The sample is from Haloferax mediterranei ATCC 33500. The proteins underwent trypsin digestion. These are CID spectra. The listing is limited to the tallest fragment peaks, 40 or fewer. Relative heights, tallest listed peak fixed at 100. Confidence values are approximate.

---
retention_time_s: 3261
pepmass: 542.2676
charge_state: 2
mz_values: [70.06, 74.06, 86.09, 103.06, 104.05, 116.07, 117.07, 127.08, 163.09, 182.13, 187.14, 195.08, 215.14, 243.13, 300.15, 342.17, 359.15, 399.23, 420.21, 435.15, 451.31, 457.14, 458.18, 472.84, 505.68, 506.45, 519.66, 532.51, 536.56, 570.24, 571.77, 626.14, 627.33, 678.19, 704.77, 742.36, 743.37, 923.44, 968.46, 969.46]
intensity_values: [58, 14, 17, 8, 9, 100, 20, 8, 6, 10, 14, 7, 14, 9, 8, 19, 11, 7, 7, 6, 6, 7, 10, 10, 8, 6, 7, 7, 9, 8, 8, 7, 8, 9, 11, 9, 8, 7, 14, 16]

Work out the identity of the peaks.
P immonium at 70.06; L/I immonium at 86.09; y1 at 116.07; y1 M+1 at 117.07; a2 at 215.14; b2 at 243.13; b3 at 300.15; y3 at 342.17; b4 at 399.23; b6 at 627.33; b7 at 742.36; b9 at 968.46; b9 M+1 at 969.46

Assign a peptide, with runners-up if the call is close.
{"IEGVLDDPEP": "98%"}

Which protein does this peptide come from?
Mechanosensitive ion channel family protein (BM92_12150, M0IVM7), residues 210 to 219.

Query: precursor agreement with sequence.
The deviation from the calculated m/z of 542.2639 is +6.9 ppm.